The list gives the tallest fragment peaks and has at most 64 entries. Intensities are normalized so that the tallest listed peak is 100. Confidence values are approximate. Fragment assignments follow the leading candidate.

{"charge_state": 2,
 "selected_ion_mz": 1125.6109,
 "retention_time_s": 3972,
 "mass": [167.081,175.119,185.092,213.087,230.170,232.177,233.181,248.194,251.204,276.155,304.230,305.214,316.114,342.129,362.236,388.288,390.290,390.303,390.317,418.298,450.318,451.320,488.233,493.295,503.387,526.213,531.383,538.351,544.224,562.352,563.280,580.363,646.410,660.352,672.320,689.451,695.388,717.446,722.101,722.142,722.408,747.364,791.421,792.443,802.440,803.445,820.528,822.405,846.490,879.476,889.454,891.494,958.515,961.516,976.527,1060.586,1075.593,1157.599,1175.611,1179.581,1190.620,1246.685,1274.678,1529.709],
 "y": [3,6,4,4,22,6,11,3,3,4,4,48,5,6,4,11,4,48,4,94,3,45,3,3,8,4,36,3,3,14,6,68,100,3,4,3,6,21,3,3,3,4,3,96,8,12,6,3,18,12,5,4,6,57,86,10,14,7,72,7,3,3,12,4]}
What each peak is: 451.320 (y1), 580.363 (y2), 695.388 (y3), 792.443 (y4), 879.476 (y5), 976.527 (y6), 1075.593 (y7), 1190.620 (y8), 418.298 (b1), 531.383 (b2), 646.410 (b3), 717.446 (b4), 846.490 (b5), 961.516 (b6), 1060.586 (b7), 1175.611 (b8), 1274.678 (b9), 562.352 (y2-H2O), 958.515 (y6-H2O), 1157.599 (b8-H2O), 390.303 (a1), 503.387 (a2), 689.451 (a4), 1246.685 (a9), 167.081 (int(PS-H2O)), 185.092 (int(PS)), 213.087 (int(PD)), 316.114 (int(DAE)), 342.129 (int(PDE)), 526.213 (int(PSPDE)), 305.214 (tag ion)
What it could be:
- (+304.21)-LLDAEDVDVPSPDEK(+304.21)	90%
Mods: a TMTpro tag on the N-terminus and a TMTpro tag on K15
Chemical formula: C86[13C]14H162N18[15N]4O35
Calculated monoisotopic mass: 2249.1924 Da
Mass error: +6.6 ppm
Explained intensity: 84%
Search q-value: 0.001
Species: Rattus norvegicus
Order taken from the database: none

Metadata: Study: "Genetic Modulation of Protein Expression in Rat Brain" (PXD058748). Organism: Rattus norvegicus. Conditions of this sample: material: whole brain. Protease: trypsin. The measurements used Orbitrap Fusion as the mass spectrometer and HCD for fragmentation.